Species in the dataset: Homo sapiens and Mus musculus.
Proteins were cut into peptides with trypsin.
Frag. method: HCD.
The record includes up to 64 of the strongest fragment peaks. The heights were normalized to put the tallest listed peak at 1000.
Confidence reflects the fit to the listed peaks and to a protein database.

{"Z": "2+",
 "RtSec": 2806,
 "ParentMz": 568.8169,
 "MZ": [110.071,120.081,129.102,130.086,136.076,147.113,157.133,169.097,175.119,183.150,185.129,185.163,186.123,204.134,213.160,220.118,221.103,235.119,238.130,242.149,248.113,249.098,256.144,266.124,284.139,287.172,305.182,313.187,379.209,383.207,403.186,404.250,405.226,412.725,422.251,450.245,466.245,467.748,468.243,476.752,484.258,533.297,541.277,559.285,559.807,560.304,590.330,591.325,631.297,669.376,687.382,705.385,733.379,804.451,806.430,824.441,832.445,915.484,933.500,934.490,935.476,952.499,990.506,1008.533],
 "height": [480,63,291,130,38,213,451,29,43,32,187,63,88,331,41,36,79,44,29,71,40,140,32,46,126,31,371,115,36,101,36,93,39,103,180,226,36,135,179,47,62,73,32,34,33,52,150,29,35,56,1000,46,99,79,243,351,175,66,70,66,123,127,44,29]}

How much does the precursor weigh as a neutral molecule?
1135.619 Da, where the mass equals 2 times (m/z − 1.00728).

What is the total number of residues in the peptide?
9 amino acid residues.

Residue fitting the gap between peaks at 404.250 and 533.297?
Here the gap is 129.047, a match for glutamate (E) with its residue mass of 129.043.

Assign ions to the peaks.
y1-H2O at 129.102; y1-NH3 at 130.086; imm Y at 136.076; y1 at 147.113; a2 at 157.133; b2 at 185.129; b3 at 313.187; y3 at 404.250; y6(2+) at 412.725; y7-H2O(2+) at 467.748; y7-NH3(2+) at 468.243; y7(2+) at 476.752; y4 at 533.297; precursor-H2O(2+) at 559.807; precursor-NH3(2+) at 560.304; a6 at 705.385; b6 at 733.379; y6-H2O at 806.430; y6 at 824.441; y7-H2O at 934.490; y7-NH3 at 935.476; y7 at 952.499; b8 at 990.506

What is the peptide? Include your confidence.
ALQKYEKEK [highly likely]

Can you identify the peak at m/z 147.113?
m/z 147.113 is due to y1, that is, the last residue (K), charge 1+.

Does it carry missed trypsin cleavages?
The count is 2, after K4 and K7.